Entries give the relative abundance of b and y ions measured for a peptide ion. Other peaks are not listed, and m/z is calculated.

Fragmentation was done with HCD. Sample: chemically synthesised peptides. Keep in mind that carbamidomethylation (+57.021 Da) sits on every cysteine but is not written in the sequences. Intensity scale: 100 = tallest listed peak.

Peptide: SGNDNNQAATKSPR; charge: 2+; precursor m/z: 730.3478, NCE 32
175.119	14	y1+
272.172	37	y2+
359.204	53	y3+
374.131	9	b4+
487.299	15	y4+
543.786	12	y10++
588.346	29	y5+
601.300	11	y11++
659.383	36	y6+
730.421	100	y7+
858.479	14	y8+
972.522	21	y9+

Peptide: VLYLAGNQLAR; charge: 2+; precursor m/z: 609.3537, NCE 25
175.119	4	y1+
213.160	40	b2+
246.156	6	y2+
359.240	3	y3+
365.204	1	y7++
376.223	41	b3+
421.746	6	y8++
487.299	4	y4+
489.307	9	b4+
503.277	26	y9++
559.819	4	y10++
560.344	11	b5+
601.342	9	y5+
617.366	1	b6+
658.363	73	y6+
729.400	100	y7+
842.484	50	y8+
859.467	1	b8+
1005.548	67	y9+
1043.588	1	b10+
1118.632	3	y10+

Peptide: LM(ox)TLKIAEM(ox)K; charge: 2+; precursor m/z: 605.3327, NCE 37
147.113	62	y1+
261.127	100	b2+
294.148	95	y2+
362.174	81	b3+
368.207	7	y6++
423.191	18	y3+
424.749	3	y7++
475.258	32	b4+
475.273	32	y8++
494.228	75	y4+
548.791	23	y9++
603.353	13	b5+
607.312	73	y5+
716.438	11	b6+
735.407	65	y6+
787.475	11	b7+
848.491	29	y7+
916.517	19	b8+
949.539	66	y8+
1063.553	3	b9+

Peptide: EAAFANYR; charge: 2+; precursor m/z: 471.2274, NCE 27
175.119	4	y1+
201.087	15	b2+
272.124	7	b3+
335.669	16	y5++
338.182	9	y2+
371.188	3	y6++
406.706	1	y7++
419.193	1	b4+
452.225	35	y3+
523.262	100	y4+
670.331	45	y5+
741.368	37	y6+
812.405	3	y7+

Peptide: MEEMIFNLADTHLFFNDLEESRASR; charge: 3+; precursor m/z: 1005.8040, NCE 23
175.119	2	y1+
261.090	19	b2+
390.133	36	b3+
474.249	7	y8++
521.173	26	b4+
634.258	17	b5+
735.852	8	y12++
781.326	6	b6+
792.394	3	y13++
860.924	7	y14++
895.369	4	b7+
911.448	22	y15++
947.490	3	y8+
968.961	17	y16++
1004.480	55	y17++
1008.453	6	b8+
1061.022	24	y18++
1062.517	5	y9+
1079.490	2	b9+
1118.043	43	y19++
1191.577	100	y20++
1248.119	30	y21++
1313.640	13	y22++
1378.161	15	y23++

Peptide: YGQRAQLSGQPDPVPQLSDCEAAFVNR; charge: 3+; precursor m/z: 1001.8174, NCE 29
175.119	13	y1+
289.162	6	y2+
388.230	8	y3+
535.299	11	y4+
545.275	14	b10++
606.336	9	y5+
677.373	9	y6+
699.842	11	b13++
704.347	7	b6+
749.376	10	b14++
753.854	100	y13++
817.432	12	b7+
957.954	11	y17++
961.485	9	b9+
966.446	16	y8+
1081.473	8	y9+
1089.544	49	b10+
1168.505	38	y10+
1281.589	23	y11+
1301.623	42	b12+
1497.745	46	b14+
1506.701	92	y13+

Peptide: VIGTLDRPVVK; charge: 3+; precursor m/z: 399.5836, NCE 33
147.113	100	y1+
173.128	81	y3++
213.160	19	b2+
246.181	33	y2+
270.181	6	b3+
413.761	10	y7++
442.302	8	y4+
464.285	20	y8++
492.795	46	y9++
549.338	15	y10++
598.404	21	y5+
713.430	65	y6+
826.515	60	y7+
852.494	10	b8+
927.562	16	y8+
984.584	45	y9+

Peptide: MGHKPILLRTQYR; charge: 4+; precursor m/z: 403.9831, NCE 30
175.119	8	y1+
189.069	1	b2+
276.142	1	b5++
326.128	3	b3+
332.684	1	b6++
338.182	1	y2+
362.198	1	y5++
387.236	3	y9+++
418.741	18	y6++
429.935	1	y10+++
454.223	1	b4+
466.241	2	y3+
475.283	45	y7++
475.621	5	y11+++
480.271	1	b12+++
494.628	20	y12+++
531.825	15	y8++
551.276	1	b5+
567.289	3	y4+
580.351	100	y9++
644.398	35	y10++
664.360	1	b6+

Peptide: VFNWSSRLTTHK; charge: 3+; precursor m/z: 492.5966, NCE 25
147.113	4	y1+
247.144	15	b2+
284.172	1	y2+
361.187	3	b3+
385.219	1	y3+
421.746	1	y7++
465.262	8	y8++
486.267	1	y4+
547.266	1	b4+
558.301	16	y9++
599.351	1	y5+
615.323	100	y10++
665.339	1	b11++
688.857	37	y11++
842.484	1	y7+
929.516	1	y8+

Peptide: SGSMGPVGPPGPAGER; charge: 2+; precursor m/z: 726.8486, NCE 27
145.061	1	b2+
175.119	5	y1+
232.093	11	b3+
304.162	1	y2+
361.183	4	y3+
363.133	2	b4+
390.704	9	y8++
419.214	3	y9++
420.155	9	b5+
432.220	1	y4+
468.749	1	y10++
517.275	43	y11++
529.273	5	y5+
545.786	47	y12++
586.294	4	y6+
611.306	12	y13++
616.276	15	b7+
654.822	5	y14++
673.297	12	b8+
683.333	14	y15++
683.347	14	y7+
770.350	3	b9+
780.400	82	y8+
837.421	100	y9+
867.403	1	b10+
924.424	2	b11+
936.490	8	y10+
1033.542	39	y11+
1090.564	29	y12+
1092.514	2	b13+
1221.604	2	y13+
1278.578	2	b15+

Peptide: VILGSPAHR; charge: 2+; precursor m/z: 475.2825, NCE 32
175.119	8	y1+
213.160	40	b2+
240.638	5	y4++
284.154	4	y5++
312.178	2	y2+
312.664	2	y6++
326.244	2	b3+
369.206	11	y7++
383.215	1	y3+
383.265	1	b4+
425.748	2	y8++
470.297	1	b5+
480.268	22	y4+
567.300	9	y5+
624.321	59	y6+
737.405	100	y7+
775.446	1	b8+
850.489	4	y8+

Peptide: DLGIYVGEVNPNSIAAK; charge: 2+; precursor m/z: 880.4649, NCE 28
147.113	5	y1+
218.150	7	y2+
229.118	16	b2+
286.140	100	b3+
289.187	18	y3+
399.224	54	b4+
402.271	4	y4+
489.303	4	y5+
550.291	1	y11++
562.287	34	b5+
599.825	3	y12++
603.346	2	y6+
661.356	20	b6+
681.357	11	y13++
700.399	34	y7+
718.377	4	b7+
737.899	1	y14++
766.409	1	y15++
814.442	33	y8+
847.420	6	b8+
913.510	20	y9+
946.488	4	b9+
1042.553	11	y10+
1060.531	1	b10+
1099.574	86	y11+
1198.643	31	y12+
1361.706	15	y13+

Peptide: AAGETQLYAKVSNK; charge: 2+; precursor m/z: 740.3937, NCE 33
143.081	27	b2+
147.113	37	y1+
200.103	41	b3+
261.156	43	y2+
329.146	26	b4+
348.188	76	y3+
430.193	14	b5+
447.256	42	y4+
558.252	8	b6+
575.351	45	y5+
576.325	34	y10++
640.846	5	y11++
646.388	58	y6+
669.357	44	y12++
671.336	18	b7+
704.875	24	y13++
809.452	100	y7+
834.399	9	b8+
922.536	76	y8+
1050.594	33	y9+
1132.600	17	b11+
1151.642	44	y10+
1280.684	5	y11+
1337.706	14	y12+

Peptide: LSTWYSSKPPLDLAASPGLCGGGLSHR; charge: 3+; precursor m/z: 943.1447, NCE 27
175.119	6	y1+
201.123	9	b2+
302.171	3	b3+
312.178	3	y2+
399.210	4	y3+
422.198	4	y8++
478.740	2	y9++
488.250	5	b4+
507.251	2	y10++
555.777	100	y11++
569.315	2	y5+
599.293	28	y12++
626.337	5	y6+
634.812	7	y13++
651.314	7	b5+
670.330	4	y14++
683.358	15	y7+
688.348	7	b12++
726.872	5	y15++
738.346	2	b6+
744.890	6	b13++
780.409	12	b14++
815.927	4	b15++
843.389	24	y8+
859.443	5	b16++
889.454	3	y18++
937.981	32	y19++
953.473	10	b8+
956.473	5	y9+
1002.028	5	y20++
1013.495	13	y10+
1045.544	9	y21++
1050.526	2	b9+
1089.060	15	y22++
1110.547	83	y11+
1170.592	11	y23++
1197.579	21	y12+
1263.632	5	y24++
1268.616	14	y13+
1314.155	8	y25++
1339.654	6	y14+
1375.689	5	b12+
1559.810	3	b14+
1630.848	5	b15+
1717.880	8	b16+